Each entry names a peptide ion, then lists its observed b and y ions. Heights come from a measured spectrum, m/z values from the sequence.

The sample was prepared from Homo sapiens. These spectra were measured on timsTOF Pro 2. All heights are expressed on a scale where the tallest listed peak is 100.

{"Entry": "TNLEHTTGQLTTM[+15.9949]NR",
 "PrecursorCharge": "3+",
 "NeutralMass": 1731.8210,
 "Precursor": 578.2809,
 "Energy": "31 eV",
 "ions": {"216.10": [17, "b2"], "269.13": [32, "y4(2+)"], "399.19": [40, "b7(2+)"], "436.20": [32, "y3"], "491.73": [49, "b9(2+)"], "537.24": [25, "y4"], "548.28": [36, "b10(2+)"], "595.28": [10, "b5"], "598.80": [2, "b11(2+)"], "638.29": [100, "y5"], "638.31": [21, "y11(2+)"], "696.33": [16, "b6"], "702.83": [22, "y12(2+)"], "751.38": [16, "y6"], "759.37": [28, "y13(2+)"], "797.38": [37, "b7"], "854.40": [24, "b8"], "879.44": [17, "y7"], "936.46": [14, "y8"], "982.46": [21, "b9"], "1196.59": [16, "b11"]}}

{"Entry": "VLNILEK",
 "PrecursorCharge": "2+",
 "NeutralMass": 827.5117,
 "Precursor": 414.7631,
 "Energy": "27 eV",
 "ions": {"276.16": [100, "y2"], "327.20": [63, "b3"], "389.24": [90, "y3"], "502.32": [51, "y4"], "616.37": [100, "y5"], "729.45": [92, "y6"]}}

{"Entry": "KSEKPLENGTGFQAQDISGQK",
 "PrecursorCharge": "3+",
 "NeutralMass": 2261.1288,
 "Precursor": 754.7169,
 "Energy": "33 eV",
 "ions": {"275.17": [24, "y2"], "332.19": [39, "y3"], "419.22": [24, "y4"], "473.27": [31, "b4"], "487.75": [34, "y9(2+)"], "492.26": [20, "b9(2+)"], "532.31": [46, "y5"], "542.79": [35, "b10(2+)"], "561.28": [37, "y10(2+)"], "570.32": [23, "b5"], "571.30": [32, "b11(2+)"], "589.79": [36, "y11(2+)"], "640.32": [41, "y12(2+)"], "644.83": [46, "b12(2+)"], "647.34": [60, "y6"], "683.41": [24, "b6"], "708.86": [67, "b13(2+)"], "744.38": [44, "b14(2+)"], "775.39": [24, "y7"], "812.45": [21, "b7"], "846.43": [100, "y8"], "865.92": [35, "b16(2+)"], "895.44": [35, "y17(2+)"], "926.49": [6, "b8"], "974.49": [28, "y9"], "1067.52": [39, "y20(2+)"], "1084.56": [18, "b10"], "1141.58": [11, "b11"], "1178.58": [17, "y11"], "1288.65": [9, "b12"]}}